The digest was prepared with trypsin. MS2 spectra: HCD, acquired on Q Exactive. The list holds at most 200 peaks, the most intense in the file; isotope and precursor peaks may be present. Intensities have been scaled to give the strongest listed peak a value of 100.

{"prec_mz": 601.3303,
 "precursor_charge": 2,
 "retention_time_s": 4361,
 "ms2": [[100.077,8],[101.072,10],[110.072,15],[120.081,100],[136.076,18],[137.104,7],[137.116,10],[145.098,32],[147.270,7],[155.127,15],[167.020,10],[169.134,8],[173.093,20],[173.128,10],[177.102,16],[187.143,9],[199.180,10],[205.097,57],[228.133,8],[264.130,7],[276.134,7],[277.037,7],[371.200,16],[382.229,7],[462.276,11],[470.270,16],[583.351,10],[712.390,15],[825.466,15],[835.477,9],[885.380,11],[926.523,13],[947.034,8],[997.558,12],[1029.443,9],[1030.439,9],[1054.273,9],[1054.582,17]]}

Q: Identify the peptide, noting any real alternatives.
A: FGATLEIVTDK(+8) - almost certain, 99%

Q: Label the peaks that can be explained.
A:
mz,ion
120.081,imm. F
137.116,y1-H2O
145.098,int AT-CO
155.127,y1
173.093,int AT
177.102,a2
205.097,b2
276.134,b3
371.200,y3
470.270,y4
583.351,y5
712.390,y6
825.466,y7
926.523,y8
997.558,y9
1054.582,y10

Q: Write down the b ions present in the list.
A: b2 and b3.

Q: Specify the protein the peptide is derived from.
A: Eukaryotic peptide chain release factor subunit 1 (ETF1, P62495), residues 385 to 395.

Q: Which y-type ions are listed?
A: y1, y3, y4, y5, y6, y7, y8, y9 and y10.

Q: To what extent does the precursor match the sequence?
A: By calculation the m/z is 601.3314, which means an error of -1.8 ppm.